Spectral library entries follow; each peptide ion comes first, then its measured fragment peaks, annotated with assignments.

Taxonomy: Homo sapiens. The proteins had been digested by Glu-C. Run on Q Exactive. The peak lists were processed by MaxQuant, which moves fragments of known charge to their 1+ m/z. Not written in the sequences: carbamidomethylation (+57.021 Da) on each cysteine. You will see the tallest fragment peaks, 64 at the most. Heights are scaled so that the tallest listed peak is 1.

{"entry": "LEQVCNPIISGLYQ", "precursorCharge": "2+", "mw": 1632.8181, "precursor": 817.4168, "mass": [1661.785,954.469,926.476,890.495,841.382,799.362,744.423,744.333,727.309,726.339,680.357,581.364,574.285,569.295,567.274,546.291,534.287,485.217,470.261,468.282,438.269,427.145,421.206,393.212,390.165,388.163,373.078,371.192,359.025,357.176,357.066,355.068,325.186,324.227,310.139,301.059,299.060,293.113,285.007,275.081,258.144,245.113,245.077,243.133,242.150,240.134,239.094,229.118,228.134,227.102,215.139,212.103,211.144,201.123,183.149,173.128,167.055,148.060,147.076,136.075,133.061,130.050,129.102,120.081], "h": [0.06,0.18,0.05,0.05,0.04,0.04,0.06,0.11,0.06,0.03,0.03,0.05,0.04,0.07,0.05,0.04,0.04,0.05,0.07,0.05,0.04,0.14,0.12,0.05,0.07,0.05,0.04,0.18,0.14,0.03,0.15,0.31,0.07,0.07,1.00,0.07,0.18,0.10,0.10,0.16,0.24,0.07,0.07,0.07,0.04,0.05,0.11,0.04,0.07,0.07,0.07,0.05,0.07,0.05,0.09,0.07,0.06,0.07,0.86,0.66,0.05,0.41,0.14,0.13], "ann": ["","b8","a8","y8","b7","","","b6","b6-NH3","","y6","int(PIISGL)","","","y5","","","int(CNPI)","b4","int(PIISG)","int(NPII)","","int(SGLY)","","","int(QVC)","","b3","","int(EQV)","","","int(NPI)","int(PII)","y2","","","y2-NH3","","int(CN)","int(ISG)","","","b2","","int(ISG-H2O)","","","int(QV)","","a2","int(NP)","int(PI)","int(IS)","int(PI-CO)","int(IS-CO)","","","y1","immonium Y","","y1-NH3","",""]}
Reliability: 99%